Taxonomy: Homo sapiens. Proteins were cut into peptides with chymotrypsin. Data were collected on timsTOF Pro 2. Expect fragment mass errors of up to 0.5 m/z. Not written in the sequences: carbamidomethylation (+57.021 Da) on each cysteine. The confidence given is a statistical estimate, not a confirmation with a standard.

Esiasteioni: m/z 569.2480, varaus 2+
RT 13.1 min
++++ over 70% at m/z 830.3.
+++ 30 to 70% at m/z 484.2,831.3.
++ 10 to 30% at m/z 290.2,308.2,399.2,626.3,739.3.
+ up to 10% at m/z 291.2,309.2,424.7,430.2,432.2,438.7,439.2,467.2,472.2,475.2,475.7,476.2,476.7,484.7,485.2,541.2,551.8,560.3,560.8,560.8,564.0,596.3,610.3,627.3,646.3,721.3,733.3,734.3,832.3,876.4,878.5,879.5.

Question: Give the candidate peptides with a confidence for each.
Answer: GIHPSSCHGW (prob. 0.99)

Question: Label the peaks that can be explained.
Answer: 830.3: y(7) | 831.3: y(7) M+1 | 484.2: y(8)(2+) | 308.2: b(3) | 290.2: b(3)-H2O | 399.2: y(3) | 739.3: b(7) | 560.3: precursor-H2O(2+) | 733.3: y(6) | 646.3: y(5) | 876.4: b(8) | 721.3: b(7)-H2O

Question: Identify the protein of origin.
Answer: L-lactate dehydrogenase B chain (LDHB, P07195), residues 180 to 189.